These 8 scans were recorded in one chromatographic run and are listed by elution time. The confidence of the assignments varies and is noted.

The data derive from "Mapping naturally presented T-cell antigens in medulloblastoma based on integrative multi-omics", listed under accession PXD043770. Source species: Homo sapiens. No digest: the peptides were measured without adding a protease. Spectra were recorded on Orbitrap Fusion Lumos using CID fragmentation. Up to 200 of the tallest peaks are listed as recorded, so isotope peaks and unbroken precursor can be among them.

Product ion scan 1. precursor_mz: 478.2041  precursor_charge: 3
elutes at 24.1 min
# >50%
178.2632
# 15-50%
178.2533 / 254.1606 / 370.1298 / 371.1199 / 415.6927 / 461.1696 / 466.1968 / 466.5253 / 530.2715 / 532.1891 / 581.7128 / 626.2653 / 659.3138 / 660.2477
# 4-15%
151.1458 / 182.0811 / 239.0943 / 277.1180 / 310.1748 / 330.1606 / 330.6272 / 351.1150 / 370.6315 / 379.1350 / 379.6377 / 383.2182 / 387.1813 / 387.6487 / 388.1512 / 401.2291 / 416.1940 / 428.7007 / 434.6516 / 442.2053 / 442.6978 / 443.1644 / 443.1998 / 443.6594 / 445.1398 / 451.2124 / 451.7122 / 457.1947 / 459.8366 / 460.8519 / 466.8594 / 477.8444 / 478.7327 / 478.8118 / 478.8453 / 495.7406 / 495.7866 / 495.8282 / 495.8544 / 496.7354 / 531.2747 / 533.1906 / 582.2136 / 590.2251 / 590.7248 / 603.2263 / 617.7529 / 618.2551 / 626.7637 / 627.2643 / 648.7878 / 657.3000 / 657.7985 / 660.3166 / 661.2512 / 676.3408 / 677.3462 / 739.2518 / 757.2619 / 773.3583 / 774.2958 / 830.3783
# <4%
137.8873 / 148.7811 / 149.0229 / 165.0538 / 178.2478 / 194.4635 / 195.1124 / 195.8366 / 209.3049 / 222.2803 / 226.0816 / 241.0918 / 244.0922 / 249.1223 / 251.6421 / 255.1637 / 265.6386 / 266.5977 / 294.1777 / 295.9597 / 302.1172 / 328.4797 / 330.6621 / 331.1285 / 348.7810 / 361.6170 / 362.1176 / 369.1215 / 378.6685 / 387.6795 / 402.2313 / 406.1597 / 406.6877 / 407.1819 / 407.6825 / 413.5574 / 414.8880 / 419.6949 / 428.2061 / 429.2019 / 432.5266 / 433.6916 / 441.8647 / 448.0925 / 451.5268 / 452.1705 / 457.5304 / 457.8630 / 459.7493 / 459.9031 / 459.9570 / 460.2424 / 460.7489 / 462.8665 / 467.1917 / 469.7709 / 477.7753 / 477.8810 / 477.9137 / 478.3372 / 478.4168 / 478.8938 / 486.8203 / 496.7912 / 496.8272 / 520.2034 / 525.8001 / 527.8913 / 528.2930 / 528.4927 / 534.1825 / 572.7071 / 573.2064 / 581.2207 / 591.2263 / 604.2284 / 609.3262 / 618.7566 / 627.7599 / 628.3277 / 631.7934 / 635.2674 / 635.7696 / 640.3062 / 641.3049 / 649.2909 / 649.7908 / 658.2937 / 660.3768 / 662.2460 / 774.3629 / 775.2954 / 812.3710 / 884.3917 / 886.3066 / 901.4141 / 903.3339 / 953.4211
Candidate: DAETDQIM(+15.99)MISY
Confidence: 0.25
Other possibilities: DAETDQIMM(+15.99)ISY [0.10]
The fragments leave the site open.
Assigned peaks (best match): 182.0811 -> y1, 532.1891 -> b5, 533.1906 -> b5 13C, 660.2477 -> b6, 661.2512 -> b6 13C, 773.3583 -> y6, 774.3629 -> y6 13C, 884.3917 -> y7-NH3, 901.4141 -> y7, 903.3339 -> b8-NH3

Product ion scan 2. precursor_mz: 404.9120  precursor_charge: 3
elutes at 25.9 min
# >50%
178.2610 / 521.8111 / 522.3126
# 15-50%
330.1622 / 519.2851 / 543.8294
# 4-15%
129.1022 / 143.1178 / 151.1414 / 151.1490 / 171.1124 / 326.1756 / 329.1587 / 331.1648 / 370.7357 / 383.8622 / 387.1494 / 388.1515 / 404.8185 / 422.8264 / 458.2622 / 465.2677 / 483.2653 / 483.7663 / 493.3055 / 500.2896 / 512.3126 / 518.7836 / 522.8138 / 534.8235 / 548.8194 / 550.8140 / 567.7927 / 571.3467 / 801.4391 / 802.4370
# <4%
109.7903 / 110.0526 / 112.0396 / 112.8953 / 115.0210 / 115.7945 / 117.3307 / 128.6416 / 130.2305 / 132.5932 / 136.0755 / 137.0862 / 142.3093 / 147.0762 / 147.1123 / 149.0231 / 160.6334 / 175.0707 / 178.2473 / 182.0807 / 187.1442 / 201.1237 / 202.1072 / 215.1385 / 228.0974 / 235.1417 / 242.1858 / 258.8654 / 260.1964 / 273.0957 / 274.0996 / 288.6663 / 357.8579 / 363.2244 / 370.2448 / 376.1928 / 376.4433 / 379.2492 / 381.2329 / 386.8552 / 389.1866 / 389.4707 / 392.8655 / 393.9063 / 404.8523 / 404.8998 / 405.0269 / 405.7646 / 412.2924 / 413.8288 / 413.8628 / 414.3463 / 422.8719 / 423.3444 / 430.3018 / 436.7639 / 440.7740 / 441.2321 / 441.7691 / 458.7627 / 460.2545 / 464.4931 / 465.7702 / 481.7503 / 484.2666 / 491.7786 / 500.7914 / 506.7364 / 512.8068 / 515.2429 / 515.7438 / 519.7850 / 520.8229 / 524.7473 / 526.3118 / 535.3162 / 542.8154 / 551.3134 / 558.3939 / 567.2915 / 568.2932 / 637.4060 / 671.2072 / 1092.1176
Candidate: AVLGLGHVRYK
Confidence: 0.70
Assigned peaks: 129.1022 -> y1-H2O, 136.0755 -> imm. Y, 143.1178 -> a2, 147.0762 -> y2-NH3^2, 147.1123 -> y1, 171.1124 -> b2, 381.2329 -> y10^3, 436.7639 -> y7^2, 465.2677 -> y8^2, 465.7702 -> y8^2 13C, 493.3055 -> b6-H2O, 521.8111 -> y9^2, 522.3126 -> y9^2 13C, 522.8138 -> y9^2 13C2, 571.3467 -> y10^2

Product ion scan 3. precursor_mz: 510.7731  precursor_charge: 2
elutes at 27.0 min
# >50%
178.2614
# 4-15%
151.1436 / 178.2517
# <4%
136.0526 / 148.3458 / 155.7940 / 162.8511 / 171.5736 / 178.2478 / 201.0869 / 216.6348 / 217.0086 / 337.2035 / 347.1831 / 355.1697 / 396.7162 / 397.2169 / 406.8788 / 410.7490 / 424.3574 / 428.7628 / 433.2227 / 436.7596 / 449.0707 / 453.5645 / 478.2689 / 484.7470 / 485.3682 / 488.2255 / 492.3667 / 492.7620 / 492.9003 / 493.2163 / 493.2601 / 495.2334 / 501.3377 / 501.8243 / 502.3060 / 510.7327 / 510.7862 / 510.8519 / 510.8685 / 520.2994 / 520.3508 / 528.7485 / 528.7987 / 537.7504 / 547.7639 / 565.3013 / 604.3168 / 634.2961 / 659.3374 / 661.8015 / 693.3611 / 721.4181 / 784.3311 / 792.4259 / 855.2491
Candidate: DIVQSAIM(+15.99)K
Confidence: 0.90
Calculated monoisotopic mass: 1019.5321 Da | Precursor mass error: -0.5 ppm | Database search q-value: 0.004 | Species: Homo sapiens
Assigned peaks: 347.1831 -> y6^2, 396.7162 -> y7^2, 397.2169 -> y7^2 13C, 478.2689 -> y4, 565.3013 -> y5, 693.3611 -> y6, 792.4259 -> y7

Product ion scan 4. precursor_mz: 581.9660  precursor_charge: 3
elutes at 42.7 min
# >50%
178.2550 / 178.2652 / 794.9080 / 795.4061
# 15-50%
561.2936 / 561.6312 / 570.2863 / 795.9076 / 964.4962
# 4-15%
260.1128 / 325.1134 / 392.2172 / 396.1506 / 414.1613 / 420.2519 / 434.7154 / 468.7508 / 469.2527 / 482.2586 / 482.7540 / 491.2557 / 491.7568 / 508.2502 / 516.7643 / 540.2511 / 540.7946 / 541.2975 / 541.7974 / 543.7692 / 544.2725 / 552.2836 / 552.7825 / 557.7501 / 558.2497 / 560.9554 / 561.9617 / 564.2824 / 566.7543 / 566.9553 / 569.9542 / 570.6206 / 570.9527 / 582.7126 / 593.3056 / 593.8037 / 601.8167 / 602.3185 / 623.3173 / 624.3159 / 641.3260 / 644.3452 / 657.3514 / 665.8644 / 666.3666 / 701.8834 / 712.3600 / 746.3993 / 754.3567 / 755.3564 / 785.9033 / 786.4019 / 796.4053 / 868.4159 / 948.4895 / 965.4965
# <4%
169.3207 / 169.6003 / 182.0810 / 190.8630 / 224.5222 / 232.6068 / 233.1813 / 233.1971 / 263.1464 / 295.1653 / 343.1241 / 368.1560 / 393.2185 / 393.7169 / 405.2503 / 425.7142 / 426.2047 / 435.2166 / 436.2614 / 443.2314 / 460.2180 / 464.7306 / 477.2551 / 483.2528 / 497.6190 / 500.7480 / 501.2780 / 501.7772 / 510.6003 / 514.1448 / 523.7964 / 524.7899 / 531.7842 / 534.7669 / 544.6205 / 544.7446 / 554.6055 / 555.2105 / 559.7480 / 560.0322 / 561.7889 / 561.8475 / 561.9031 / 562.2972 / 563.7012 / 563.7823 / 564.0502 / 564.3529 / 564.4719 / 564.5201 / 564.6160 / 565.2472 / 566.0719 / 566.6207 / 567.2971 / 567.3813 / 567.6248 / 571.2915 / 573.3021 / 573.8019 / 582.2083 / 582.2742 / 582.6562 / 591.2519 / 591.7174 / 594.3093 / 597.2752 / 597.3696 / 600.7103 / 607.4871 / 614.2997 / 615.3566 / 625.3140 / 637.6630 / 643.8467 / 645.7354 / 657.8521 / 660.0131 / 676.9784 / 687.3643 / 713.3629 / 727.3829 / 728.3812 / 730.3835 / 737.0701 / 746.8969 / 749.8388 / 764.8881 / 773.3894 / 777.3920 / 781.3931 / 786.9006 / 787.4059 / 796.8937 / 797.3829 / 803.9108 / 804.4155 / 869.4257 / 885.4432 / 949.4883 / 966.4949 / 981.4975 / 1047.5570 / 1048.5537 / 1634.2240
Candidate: no reliable match

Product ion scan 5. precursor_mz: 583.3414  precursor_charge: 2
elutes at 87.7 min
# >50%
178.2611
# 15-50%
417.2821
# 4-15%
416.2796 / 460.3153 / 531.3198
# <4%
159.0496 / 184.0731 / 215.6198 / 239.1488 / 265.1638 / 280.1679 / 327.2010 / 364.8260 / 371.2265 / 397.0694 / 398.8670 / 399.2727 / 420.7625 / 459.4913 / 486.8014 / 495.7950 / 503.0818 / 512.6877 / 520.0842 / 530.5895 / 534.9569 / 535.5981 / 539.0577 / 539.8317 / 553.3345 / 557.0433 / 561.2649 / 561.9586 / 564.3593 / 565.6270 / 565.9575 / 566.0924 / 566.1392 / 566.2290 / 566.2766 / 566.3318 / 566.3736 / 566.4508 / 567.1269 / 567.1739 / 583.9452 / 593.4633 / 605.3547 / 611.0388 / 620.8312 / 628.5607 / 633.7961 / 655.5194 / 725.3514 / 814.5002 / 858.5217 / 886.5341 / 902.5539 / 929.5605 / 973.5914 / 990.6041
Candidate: no confident match

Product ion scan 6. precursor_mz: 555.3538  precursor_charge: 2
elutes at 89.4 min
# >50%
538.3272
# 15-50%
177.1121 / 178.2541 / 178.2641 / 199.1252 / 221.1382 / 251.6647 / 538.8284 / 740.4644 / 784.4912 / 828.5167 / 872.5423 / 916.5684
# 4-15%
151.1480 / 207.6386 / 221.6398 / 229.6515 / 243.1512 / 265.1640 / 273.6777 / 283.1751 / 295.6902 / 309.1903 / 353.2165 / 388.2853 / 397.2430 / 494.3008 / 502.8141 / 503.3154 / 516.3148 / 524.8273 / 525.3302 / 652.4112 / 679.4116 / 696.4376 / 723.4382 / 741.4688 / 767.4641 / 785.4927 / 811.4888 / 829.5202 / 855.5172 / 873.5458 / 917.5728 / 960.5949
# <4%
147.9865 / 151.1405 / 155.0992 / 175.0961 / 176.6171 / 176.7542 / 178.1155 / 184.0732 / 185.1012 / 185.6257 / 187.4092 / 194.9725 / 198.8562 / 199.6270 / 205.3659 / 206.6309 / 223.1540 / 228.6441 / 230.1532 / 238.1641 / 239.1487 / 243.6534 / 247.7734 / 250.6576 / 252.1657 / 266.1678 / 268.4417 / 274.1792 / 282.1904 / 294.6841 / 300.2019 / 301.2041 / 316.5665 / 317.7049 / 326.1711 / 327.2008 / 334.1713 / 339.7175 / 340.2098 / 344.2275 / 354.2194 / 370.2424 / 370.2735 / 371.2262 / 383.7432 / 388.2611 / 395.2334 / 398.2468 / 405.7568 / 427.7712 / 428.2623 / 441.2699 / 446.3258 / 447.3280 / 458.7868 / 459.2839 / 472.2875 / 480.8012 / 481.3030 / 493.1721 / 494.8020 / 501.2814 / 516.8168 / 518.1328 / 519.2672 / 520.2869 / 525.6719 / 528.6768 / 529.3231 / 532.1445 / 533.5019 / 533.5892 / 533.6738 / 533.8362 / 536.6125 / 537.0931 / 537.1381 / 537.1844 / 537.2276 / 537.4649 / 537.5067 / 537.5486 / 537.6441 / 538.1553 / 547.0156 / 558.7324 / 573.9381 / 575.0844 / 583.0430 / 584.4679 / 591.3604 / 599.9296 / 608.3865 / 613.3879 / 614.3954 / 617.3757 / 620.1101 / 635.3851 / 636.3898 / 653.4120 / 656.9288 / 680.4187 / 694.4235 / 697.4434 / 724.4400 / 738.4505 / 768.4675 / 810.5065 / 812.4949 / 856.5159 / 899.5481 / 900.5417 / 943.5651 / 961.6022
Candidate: none found

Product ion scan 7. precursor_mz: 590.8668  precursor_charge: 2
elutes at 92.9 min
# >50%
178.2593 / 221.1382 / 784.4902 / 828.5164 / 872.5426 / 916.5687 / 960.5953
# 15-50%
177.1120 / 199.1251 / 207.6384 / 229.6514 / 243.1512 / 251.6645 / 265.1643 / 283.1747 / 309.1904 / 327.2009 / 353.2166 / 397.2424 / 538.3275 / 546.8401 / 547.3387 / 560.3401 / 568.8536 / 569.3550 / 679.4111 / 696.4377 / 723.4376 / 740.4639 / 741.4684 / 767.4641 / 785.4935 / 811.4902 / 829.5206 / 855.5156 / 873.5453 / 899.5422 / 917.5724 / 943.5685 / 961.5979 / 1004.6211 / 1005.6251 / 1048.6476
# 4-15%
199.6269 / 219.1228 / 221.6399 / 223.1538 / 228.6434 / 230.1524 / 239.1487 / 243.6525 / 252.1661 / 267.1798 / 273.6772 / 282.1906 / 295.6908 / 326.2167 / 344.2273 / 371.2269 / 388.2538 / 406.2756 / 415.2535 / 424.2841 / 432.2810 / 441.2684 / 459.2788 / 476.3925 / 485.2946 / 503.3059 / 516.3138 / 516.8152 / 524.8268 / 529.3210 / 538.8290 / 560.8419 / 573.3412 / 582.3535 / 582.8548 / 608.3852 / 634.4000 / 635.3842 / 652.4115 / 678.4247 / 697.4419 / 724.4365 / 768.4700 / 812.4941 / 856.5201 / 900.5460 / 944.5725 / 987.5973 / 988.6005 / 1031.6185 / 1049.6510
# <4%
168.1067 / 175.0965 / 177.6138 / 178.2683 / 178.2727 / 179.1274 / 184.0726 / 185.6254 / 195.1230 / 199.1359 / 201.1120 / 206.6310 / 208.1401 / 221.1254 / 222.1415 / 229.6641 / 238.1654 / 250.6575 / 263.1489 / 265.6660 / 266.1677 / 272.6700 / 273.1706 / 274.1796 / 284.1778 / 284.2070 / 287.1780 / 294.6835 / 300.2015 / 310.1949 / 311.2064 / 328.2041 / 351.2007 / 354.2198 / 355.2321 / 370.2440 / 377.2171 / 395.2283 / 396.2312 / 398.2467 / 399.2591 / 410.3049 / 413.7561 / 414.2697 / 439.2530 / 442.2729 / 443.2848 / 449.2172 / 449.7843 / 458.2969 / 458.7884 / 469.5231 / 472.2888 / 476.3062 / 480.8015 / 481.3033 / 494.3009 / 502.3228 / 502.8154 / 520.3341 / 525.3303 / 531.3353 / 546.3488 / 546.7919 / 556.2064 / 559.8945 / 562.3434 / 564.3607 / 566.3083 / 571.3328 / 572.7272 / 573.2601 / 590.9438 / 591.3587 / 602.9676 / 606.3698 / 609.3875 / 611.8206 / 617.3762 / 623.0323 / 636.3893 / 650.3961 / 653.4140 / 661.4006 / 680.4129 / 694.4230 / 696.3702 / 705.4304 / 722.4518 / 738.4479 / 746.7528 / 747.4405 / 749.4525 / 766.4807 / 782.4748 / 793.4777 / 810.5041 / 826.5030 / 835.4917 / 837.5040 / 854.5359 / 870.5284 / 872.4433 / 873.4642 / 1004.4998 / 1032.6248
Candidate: unknown

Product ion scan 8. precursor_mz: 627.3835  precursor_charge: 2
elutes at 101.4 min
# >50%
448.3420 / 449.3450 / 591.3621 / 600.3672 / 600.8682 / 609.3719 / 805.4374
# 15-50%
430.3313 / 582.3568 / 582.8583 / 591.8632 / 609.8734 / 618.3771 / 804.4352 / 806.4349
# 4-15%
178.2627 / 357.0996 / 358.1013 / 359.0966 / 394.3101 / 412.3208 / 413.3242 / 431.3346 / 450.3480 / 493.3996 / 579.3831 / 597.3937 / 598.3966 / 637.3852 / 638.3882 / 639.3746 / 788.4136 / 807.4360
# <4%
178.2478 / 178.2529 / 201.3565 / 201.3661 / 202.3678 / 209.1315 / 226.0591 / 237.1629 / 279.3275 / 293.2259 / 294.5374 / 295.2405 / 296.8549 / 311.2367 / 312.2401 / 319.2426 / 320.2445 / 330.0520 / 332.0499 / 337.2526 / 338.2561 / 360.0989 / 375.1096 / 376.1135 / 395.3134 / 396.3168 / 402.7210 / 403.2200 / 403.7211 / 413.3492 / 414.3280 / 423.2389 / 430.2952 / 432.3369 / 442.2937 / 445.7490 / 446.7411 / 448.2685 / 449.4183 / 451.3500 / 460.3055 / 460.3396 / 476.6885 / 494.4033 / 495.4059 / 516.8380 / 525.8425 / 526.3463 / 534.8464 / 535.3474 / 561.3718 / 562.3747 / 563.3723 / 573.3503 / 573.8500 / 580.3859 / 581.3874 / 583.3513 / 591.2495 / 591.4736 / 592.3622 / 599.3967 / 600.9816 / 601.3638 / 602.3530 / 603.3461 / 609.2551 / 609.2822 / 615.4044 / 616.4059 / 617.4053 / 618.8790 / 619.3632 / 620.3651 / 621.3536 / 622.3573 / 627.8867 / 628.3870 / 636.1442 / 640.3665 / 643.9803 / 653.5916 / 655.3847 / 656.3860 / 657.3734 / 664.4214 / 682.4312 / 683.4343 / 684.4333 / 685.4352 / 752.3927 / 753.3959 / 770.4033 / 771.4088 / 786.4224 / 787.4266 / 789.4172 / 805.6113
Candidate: no peptide assigned